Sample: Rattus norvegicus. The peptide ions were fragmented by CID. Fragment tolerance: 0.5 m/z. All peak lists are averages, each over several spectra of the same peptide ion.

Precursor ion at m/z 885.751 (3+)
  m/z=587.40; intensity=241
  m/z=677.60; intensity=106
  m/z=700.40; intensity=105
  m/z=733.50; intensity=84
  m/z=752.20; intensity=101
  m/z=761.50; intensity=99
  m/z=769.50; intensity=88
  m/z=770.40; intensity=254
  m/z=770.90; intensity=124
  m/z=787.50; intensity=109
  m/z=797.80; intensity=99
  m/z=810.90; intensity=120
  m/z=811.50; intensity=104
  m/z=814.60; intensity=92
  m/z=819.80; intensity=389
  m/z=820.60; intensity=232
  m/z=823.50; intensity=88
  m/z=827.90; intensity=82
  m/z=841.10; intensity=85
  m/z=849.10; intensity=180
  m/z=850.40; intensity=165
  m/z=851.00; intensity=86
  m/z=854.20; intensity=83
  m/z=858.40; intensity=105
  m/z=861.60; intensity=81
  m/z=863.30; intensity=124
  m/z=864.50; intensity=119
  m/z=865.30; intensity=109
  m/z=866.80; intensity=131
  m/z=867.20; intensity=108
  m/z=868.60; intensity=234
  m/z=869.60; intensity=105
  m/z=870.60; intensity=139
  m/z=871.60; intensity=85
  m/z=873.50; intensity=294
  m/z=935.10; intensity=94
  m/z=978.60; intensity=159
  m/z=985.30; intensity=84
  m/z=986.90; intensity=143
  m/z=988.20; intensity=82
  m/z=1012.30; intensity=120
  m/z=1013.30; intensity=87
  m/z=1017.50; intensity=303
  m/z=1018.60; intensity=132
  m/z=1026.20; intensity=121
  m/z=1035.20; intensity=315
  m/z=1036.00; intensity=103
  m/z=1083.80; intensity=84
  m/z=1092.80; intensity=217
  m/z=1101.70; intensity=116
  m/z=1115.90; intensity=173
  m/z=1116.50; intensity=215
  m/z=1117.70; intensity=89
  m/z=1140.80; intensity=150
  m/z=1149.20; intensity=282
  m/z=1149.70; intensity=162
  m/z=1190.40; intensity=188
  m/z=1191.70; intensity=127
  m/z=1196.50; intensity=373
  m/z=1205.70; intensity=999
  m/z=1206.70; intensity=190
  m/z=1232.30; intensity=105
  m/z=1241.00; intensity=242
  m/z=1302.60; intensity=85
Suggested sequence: GLAM[Oxidation]DHDTGYIYWVDDSLDLIAR
Chance of being right: 0.99
Modified residues: oxidation on M4
Calculated mass: 2654.2323 Da
Explained intensity: 45%
Bonds covered: 10 of 22
Protein match: Low-density lipoprotein receptor-related protein 2 (Lrp2, P98158)
Position in protein: 2239-2261
Stretches of unproven order: G1-I11, D19-L20
Annotated peaks: y5 (587.40) | y6 (700.40) | y7 (787.50) | y9 (1017.50) | y10 (1116.50) | y11 (1302.60) | y12++ (733.50) | b11 (1190.40) | b14++ (819.80) | b16++ (935.10) | b17++ (978.60) | b18++ (1035.20) | b20++ (1149.20) | b21++ (1205.70) | b22++ (1241.00) | b21-H2O++ (1196.50) | b13++ or y7-NH3 (770.40) | y9 isotope (1018.60) | y10 isotope (1117.70)